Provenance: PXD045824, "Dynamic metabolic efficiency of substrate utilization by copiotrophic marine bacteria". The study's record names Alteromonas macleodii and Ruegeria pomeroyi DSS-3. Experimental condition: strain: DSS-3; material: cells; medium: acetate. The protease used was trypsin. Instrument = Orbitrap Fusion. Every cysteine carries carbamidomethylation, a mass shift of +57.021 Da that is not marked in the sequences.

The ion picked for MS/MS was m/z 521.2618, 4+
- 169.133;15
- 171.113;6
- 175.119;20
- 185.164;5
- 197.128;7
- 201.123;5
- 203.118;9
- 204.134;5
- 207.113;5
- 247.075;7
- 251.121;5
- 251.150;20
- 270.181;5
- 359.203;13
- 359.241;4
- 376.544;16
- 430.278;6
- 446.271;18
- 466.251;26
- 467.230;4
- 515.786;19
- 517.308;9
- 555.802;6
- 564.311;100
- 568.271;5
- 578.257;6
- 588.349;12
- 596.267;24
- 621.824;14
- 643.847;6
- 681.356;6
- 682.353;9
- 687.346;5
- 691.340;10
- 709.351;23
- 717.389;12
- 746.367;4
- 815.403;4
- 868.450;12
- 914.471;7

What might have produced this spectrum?
1. LHTDELMDPVVDRDTGLR - 99%

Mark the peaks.
175.119: y1
446.271: y4
359.203: y6 2+
466.251: y8 2+
515.786: y9 2+
564.311: y10 2+
376.544: y10 3+
621.824: y11 2+
687.346: y12 2+
251.150: b2
596.267: b5
709.351: b6
815.403: y7-NH3
914.471: y8-NH3
555.802: y10-NH3 2+
578.257: b5-H2O
691.340: b6-H2O
568.271: a5
681.356: a6
169.133: internal-PV-CO
171.113: internal-GL
197.128: internal-PV
247.075: internal-MD
682.353: internal-PVVDRD

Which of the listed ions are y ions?
y1, y4, y6, y8, y9, y10, y11 and y12.